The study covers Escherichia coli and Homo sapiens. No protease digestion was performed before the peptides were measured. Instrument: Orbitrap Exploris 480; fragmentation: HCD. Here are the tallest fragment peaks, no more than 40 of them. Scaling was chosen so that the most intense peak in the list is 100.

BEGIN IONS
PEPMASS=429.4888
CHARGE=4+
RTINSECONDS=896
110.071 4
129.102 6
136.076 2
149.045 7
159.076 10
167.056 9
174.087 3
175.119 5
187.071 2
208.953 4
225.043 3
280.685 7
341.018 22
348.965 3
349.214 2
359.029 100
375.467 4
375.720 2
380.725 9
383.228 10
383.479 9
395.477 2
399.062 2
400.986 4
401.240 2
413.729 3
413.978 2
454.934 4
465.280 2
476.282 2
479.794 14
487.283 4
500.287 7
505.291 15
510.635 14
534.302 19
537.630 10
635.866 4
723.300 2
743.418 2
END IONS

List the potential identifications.
* NSSRPSQVVAETRKR - confident

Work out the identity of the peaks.
174.087 (a(2)), 175.119 (y(1)), 280.685 (y(4) 2+), 380.725 (y(6) 2+), 476.282 (y(12) 3+), 479.794 (y(8) 2+), 505.291 (y(13) 3+), 534.302 (y(14) 3+), 635.866 (y(11) 2+), 743.418 (y(6)-NH3)